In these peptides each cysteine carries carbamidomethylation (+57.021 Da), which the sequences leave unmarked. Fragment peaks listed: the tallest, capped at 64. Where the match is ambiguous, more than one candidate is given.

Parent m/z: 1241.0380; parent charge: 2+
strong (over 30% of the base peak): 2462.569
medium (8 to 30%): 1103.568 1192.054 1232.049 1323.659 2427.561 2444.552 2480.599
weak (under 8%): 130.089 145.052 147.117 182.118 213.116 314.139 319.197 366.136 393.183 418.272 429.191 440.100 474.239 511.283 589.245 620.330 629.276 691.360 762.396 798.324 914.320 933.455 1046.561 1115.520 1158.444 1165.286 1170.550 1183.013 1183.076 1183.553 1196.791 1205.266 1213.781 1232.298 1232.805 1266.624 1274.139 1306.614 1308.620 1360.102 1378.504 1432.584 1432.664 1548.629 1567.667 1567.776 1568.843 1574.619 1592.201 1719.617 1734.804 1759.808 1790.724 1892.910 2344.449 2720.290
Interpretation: SGSELDGTS(+79.97)PFGYGLGNAASDVTAK
Match confidence: more likely than not, 75%
Not ruled out: SGSELDGT(+79.97)SPFGYGLGNAASDVTAK [less likely, 15%]
Positional isomers that this scan does not fully resolve.
Neutral mass: 2480.061 Da
What each peak is (best match):
y1-NH3	130.089
y3	319.197
y4	418.272
b6	589.245
y6	620.330
y7	691.360
y8	762.396
b9	914.320
y10	933.455
y11	1046.561
y12	1103.568
b11	1158.444
parent-H3PO4^2	1192.054
parent-H2O^2	1232.049
y13	1266.624
y14-NH3	1306.614
y14	1323.659
b13	1378.504
b15	1548.629
y16	1567.776
y17	1734.804
b18	1790.724

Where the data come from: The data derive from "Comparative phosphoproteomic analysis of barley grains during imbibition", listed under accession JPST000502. Recorded for this sample: organism: Hordeum vulgare; strain: Golden Promise; material: embryo; extract: phosphopeptide enrichment (HAMMOC, titania). Peptides were generated by digestion with trypsin. MS used: TripleTOF 5600.